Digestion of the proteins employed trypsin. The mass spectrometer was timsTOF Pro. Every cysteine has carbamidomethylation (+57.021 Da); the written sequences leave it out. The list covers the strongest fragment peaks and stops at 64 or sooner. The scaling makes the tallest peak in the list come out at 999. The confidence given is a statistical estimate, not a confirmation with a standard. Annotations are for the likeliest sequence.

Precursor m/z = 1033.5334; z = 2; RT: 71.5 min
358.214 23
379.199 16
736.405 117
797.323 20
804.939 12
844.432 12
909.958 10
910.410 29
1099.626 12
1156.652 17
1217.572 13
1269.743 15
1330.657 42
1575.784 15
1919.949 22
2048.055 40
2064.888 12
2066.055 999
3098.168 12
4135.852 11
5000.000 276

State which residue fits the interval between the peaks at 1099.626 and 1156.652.
They sit 57.026 apart, and that matches glycine (G) (residue mass 57.021).

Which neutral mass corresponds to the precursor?
It comes to 2065.052 Da, via (m/z − 1.00728) × 2.

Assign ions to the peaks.
y3 at 379.199, y6 at 736.405, b8 at 797.323, y14 2+ at 804.939, b16 2+ at 844.432, b17 2+ at 909.958, b9 at 910.410, y9 at 1099.626, y10 at 1156.652, b12 at 1217.572, y11 at 1269.743, b13 at 1330.657, b18 at 1919.949, p at 2066.055

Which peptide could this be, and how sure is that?
GPSSEAMHLGHLIPFIMTK [0.99]

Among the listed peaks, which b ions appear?
b8, b9, b12, b13, b16, b17 and b18.